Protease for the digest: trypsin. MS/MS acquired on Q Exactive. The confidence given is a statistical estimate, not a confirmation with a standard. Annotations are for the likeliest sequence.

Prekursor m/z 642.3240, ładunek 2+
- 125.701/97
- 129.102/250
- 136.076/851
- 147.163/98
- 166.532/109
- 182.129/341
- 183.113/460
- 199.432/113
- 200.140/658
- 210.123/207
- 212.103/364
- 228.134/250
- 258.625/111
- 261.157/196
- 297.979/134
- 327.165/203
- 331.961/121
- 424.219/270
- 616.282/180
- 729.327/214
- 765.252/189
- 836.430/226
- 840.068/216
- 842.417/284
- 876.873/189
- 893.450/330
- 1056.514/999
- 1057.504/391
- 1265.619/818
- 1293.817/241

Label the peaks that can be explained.
129.10 y1-H2O+, 136.08 imm Y, 200.14 a2+, 210.12 b2-H2O+, 228.13 b2+, 261.16 y2+, 424.22 y3+, 616.28 b6-NH3+, 729.33 b7-H2O+, 836.43 y7+, 842.42 b8-H2O+, 893.45 y8+, 1056.51 y9+

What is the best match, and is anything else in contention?
  QVYGNANLYNK (99%)

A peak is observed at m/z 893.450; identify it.
The ion y8+ accounts for m/z 893.450: the last 8 residues (GNANLYNK), charge 1+.

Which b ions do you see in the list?
b2.

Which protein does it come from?
Potassium binding protein Kbp (ygaU, A0A0F6B5J6, Salmonella typhimurium), residues 113 to 123 (shared; other genes: 5).